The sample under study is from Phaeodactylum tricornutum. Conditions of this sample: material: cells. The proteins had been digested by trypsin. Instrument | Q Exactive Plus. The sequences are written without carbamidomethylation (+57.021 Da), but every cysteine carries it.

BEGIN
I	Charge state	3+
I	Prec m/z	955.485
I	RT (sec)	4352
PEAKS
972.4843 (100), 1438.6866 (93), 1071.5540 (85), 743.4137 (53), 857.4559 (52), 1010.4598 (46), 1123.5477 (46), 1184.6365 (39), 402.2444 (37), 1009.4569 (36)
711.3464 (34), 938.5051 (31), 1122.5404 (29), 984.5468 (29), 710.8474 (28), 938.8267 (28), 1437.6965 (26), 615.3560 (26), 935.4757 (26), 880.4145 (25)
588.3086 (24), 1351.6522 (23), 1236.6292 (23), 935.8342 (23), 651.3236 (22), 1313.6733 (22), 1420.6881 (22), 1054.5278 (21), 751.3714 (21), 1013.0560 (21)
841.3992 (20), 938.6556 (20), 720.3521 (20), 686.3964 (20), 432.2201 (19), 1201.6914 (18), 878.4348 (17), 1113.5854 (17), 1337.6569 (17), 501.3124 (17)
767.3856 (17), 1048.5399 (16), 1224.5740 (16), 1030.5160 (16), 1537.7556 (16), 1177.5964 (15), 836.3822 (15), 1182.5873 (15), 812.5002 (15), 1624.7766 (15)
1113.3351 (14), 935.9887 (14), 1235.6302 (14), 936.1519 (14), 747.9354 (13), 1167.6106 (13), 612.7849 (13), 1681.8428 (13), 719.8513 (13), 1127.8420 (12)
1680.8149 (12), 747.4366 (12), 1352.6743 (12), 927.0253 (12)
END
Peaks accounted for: [(402.2444, "y3 +QVR"), (501.3124, "y4 +V"), (615.3560, "y5 +N"), (686.3964, "y6 +A"), (743.4137, "y7 +G"), (857.4559, "y8 +N"), (972.4843, "y9 +D"), (1071.5540, "y10 +V"), (1184.6365, "y11 +I"), (1313.6733, "y12 +E"), (935.9887, "y17²⁺"), (651.3236, "b6"), (1224.5740, "b11"), (612.7849, "b11²⁺"), (1337.6569, "b12 +L"), (1438.6866, "b13 +T"), (719.8513, "b13²⁺"), (1680.8149, "b15 +LE"), (1182.5873, "b22²⁺"), (1054.5278, "y10-NH3"), (1167.6106, "y11-NH3"), (1420.6881, "b13-H2O"), (710.8474, "b13-H2O²⁺"), (711.3464, "b13-NH3²⁺"), (767.3856, "b14-H2O²⁺"), (720.3521, "b13²⁺ M+1")]
Suggested sequence: FFNGGKPFVDDLTLEIVDNGANVQVR (confidence 0.90)
Calculated mass: 2863.4505 Da; Intensity explained: 51%; Bond coverage: 15 of 25; Observed mass: 2863.433 Da